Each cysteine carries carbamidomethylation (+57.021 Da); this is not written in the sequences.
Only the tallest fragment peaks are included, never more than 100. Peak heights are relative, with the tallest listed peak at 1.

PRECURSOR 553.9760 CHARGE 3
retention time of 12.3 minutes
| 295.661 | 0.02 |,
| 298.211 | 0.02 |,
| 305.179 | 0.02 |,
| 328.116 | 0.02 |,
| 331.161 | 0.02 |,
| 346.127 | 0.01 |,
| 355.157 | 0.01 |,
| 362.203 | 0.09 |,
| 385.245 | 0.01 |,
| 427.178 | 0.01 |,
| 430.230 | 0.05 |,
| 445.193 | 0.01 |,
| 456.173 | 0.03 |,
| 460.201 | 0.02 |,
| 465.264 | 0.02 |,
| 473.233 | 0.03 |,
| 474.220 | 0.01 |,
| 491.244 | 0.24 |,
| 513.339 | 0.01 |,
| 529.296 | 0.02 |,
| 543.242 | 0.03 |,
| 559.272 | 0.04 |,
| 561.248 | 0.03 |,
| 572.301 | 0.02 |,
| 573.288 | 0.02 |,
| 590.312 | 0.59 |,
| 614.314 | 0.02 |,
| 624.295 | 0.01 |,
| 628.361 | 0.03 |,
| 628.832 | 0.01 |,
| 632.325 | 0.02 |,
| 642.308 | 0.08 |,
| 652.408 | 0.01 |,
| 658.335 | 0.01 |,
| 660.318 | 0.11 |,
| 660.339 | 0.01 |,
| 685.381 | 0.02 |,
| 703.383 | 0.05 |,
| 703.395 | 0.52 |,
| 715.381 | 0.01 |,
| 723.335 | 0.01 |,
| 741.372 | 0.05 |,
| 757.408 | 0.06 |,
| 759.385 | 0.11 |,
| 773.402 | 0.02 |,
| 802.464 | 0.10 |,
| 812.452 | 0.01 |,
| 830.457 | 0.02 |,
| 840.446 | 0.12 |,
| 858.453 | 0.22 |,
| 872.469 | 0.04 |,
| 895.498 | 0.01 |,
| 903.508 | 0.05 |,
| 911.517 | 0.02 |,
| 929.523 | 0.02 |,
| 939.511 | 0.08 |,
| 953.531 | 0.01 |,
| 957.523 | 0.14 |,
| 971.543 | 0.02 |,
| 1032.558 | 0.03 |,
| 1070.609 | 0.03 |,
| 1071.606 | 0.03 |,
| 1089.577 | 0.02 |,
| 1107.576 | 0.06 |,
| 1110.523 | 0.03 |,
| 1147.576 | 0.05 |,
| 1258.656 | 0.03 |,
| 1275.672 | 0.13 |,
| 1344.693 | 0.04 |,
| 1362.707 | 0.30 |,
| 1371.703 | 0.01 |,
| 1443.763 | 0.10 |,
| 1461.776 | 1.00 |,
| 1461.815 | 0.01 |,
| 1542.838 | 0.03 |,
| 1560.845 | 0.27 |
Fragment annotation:
305.179: y3
362.203: y4
491.244: y5
590.312: y6
295.661: y6^2
703.395: y7
802.464: y8
903.508: y9
1032.558: y10
1147.576: y11
1275.672: y12
1362.707: y13
1461.776: y14
1560.845: y15
298.211: b3
385.245: b4
513.339: b5
628.361: b6
757.408: b7
858.453: b8
957.523: b9
1070.609: b10
473.233: y5-H2O
474.220: y5-NH3
572.301: y6-H2O
573.288: y6-NH3
685.381: y7-H2O
1258.656: y12-NH3
1344.693: y13-H2O
1443.763: y14-H2O
1542.838: y15-H2O
840.446: b8-H2O
939.511: b9-H2O
929.523: a9
830.457: parent^2
331.161: int. SKD
430.230: int. VSKD
445.193: int. DETV
460.201: int. SKDE
1071.606: b10 iso1
Best hit: VVVSKDETVIVEGSAK [99%]
Monoisotopic mass: 1658.9091 Da
Explained intensity: 82%
Backbone bonds with an ion: 13 of 15
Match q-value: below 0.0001
Protein match: Chaperonin GroEL (groEL, B2UKV8)
Location: 322-337
Residues whose order the peaks leave open: S14-K16

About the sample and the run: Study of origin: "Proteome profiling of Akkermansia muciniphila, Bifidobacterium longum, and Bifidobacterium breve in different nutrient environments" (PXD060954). The sample originates from Akkermansia muciniphila ATCC BAA-835. Sample conditions: strain: ATCC BAA-835; treatment: monoculture; medium: BHI base medium; material: cell pellet; time: 24 h. Proteolytic enzyme: trypsin. Tandem mass spectra were obtained on timsTOF Pro.